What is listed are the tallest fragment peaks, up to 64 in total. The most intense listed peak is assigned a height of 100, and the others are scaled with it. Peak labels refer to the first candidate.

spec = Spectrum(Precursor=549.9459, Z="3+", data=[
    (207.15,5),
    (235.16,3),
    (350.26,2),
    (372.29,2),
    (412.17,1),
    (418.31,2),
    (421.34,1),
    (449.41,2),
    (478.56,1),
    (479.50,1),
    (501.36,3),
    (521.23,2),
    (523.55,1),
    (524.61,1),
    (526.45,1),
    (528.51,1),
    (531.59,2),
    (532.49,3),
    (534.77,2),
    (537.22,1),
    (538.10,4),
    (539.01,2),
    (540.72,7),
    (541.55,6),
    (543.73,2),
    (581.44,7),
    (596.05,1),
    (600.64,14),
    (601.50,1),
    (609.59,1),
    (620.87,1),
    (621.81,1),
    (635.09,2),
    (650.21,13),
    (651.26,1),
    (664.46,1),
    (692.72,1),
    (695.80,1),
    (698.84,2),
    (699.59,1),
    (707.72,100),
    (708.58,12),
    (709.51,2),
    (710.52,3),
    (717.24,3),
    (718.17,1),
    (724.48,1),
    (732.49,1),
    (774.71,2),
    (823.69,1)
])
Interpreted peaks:
543.73 → y10(2+)
600.64 → y11(2+)
650.21 → y12(2+)
707.72 → y13(2+)
235.16 → b2
350.26 → b3
207.15 → a2
Proposed peptides:
#1 SFDVNKPGAEVDEIK (confidence 0.99)
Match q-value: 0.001
Observed mass: 1646.816 Da

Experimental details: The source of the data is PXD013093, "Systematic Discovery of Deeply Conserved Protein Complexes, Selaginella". Sampled organism(s): Selaginella moellendorffii. Experimental condition: run type: fraction series; material: green tissue; extract: native protein extract, size exclusion chromatography; fraction: SEC fraction 20. Protease used: trypsin. For these measurements the instrument was Orbitrap Fusion Lumos. Fragments were measured at unit resolution, so match them within 0.5 m/z.